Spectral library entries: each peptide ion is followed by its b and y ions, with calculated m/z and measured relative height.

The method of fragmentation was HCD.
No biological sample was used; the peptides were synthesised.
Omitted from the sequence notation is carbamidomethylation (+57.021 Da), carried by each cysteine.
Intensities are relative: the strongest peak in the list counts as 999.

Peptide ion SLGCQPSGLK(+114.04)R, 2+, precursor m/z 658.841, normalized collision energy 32
175.119 [50] y1
201.123 [90] b2
258.145 [60] b3
417.257 [40] y2
418.175 [50] b4
530.272 [20] y8^2
546.234 [20] b5
558.783 [20] y9^2
587.362 [50] y4
674.394 [60] y5
771.447 [999] y6
899.506 [160] y7
1059.536 [40] y8
1116.558 [170] y9

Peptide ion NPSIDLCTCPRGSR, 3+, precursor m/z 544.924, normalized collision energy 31
175.119 [30] y1
212.103 [100] b2
299.135 [10] b3
366.682 [50] y6^2
417.206 [140] y7^2
497.221 [380] y8^2
527.246 [30] b5
553.763 [569] y9^2
611.277 [999] y10^2
667.819 [589] y11^2
711.335 [649] y12^2
759.861 [100] y13^2

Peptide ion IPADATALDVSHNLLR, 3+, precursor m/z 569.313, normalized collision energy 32
175.119 [349] y1
211.144 [279] b2
282.181 [70] b3
288.203 [139] y2
326.698 [232] y5^2
370.214 [279] y6^2
397.208 [70] b4
401.287 [116] y3
419.748 [256] y7^2
468.245 [46] b5
477.262 [163] y8^2
515.330 [418] y4
533.804 [209] y9^2
569.322 [651] y10^2
619.846 [465] y11^2
652.389 [418] y5
655.365 [349] y12^2
712.878 [906] y13^2
739.421 [883] y6
748.397 [999] y14^2
753.414 [70] b8
796.923 [511] y15^2
838.489 [325] y7
868.441 [93] b9
953.516 [581] y8
1066.600 [349] y9
1137.637 [209] y10
1238.685 [70] y11
1424.749 [23] y13

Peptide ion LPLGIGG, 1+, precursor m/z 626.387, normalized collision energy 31
133.061 [10] y2
211.144 [500] b2
246.145 [20] y3
303.166 [50] y4
324.228 [150] b3
381.250 [999] b4
416.250 [50] y5
494.334 [350] b5
513.303 [500] y6
551.355 [70] b6

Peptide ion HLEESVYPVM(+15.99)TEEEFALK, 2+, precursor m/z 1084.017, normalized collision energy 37
147.113 [220] y1
251.150 [999] b2
260.197 [90] y2
331.234 [80] y3
380.193 [110] b3
478.302 [70] y4
509.235 [250] b4
596.267 [100] b5
695.336 [120] b6
858.399 [480] b7
966.478 [90] y8
1054.520 [90] b9

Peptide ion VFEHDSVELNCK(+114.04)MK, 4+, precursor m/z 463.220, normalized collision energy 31
147.113 [999] y1
247.144 [110] b2
278.153 [769] y2
340.665 [190] y4^2
472.211 [200] b8^2
520.291 [729] y3
628.273 [190] b5
680.322 [849] y4
715.305 [889] b6
794.365 [819] y5
814.373 [340] b7
907.449 [230] y6
943.416 [769] b8

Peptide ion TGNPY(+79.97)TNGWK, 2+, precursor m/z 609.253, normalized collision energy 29
147.113 [180] y1
159.076 [120] b2
273.119 [130] b3
390.214 [20] y3
473.197 [999] y7^2
504.257 [20] y4
530.218 [130] y8^2
605.304 [50] y5
848.334 [70] y6
945.387 [719] y7
1059.430 [40] y8

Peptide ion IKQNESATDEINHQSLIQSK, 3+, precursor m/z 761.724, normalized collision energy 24
234.145 [111] y2
242.186 [444] b2
370.245 [222] b3
648.849 [111] y11^2
835.921 [333] y15^2
900.442 [111] y16^2
957.464 [444] y17^2
961.484 [111] b17^2
1021.493 [999] y18^2

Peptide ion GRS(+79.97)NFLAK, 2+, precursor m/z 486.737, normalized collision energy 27
147.113 [889] y1
214.130 [110] b2
218.150 [999] y2
321.623 [30] b5^2
331.234 [230] y3
378.165 [30] b6^2
381.128 [100] b3
458.226 [20] y7^2
478.302 [60] y4
495.171 [40] b4
592.345 [100] y5
642.240 [589] b5
755.324 [909] b6
759.344 [50] y6
826.361 [959] b7

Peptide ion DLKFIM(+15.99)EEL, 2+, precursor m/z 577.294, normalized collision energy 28
132.102 [999] y1
229.118 [376] b2
261.145 [72] y2
357.213 [159] b3
382.704 [376] b6^2
390.187 [116] y3
447.225 [275] b7^2
504.282 [391] b4
511.747 [72] b8^2
537.222 [333] y4
617.366 [652] b5
650.307 [29] y5
764.401 [492] b6
797.375 [43] y6
893.444 [594] b7
925.470 [275] y7
1022.486 [420] b8

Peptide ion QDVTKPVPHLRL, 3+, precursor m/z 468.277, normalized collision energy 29
132.102 [100] y1
244.093 [100] b2
269.677 [90] y4^2
288.203 [60] y2
318.203 [739] y5^2
343.161 [40] b3
367.737 [20] y6^2
401.287 [200] y3
416.264 [190] y7^2
444.209 [10] b4
480.311 [180] y8^2
530.835 [120] y9^2
538.346 [270] y4
580.369 [110] y10^2
635.399 [999] y5
637.883 [120] y11^2
734.467 [50] y6
768.425 [10] b7
831.520 [380] y7
959.615 [10] y8

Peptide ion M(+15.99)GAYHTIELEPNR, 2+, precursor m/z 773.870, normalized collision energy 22
175.119 [87] y1
205.064 [130] b2
276.101 [413] b3
386.215 [999] y3
439.165 [239] b4
515.257 [282] y4
554.791 [304] y9^2
576.224 [456] b5
628.341 [348] y5
636.323 [239] y10^2
671.841 [174] y11^2
677.271 [261] b6
700.352 [65] y12^2
757.384 [630] y6
790.355 [261] b7
870.468 [391] y7
919.398 [217] b8
971.516 [630] y8
1032.482 [195] b9
1108.575 [456] y9
1161.525 [500] b10
1271.638 [217] y10
1372.620 [22] b12

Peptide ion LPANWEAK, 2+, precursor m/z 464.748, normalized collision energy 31
147.113 [90] y1
211.144 [50] b2
218.150 [220] y2
347.193 [50] y3
408.206 [999] y7^2
533.272 [90] y4
647.315 [250] y5
718.352 [509] y6
815.405 [390] y7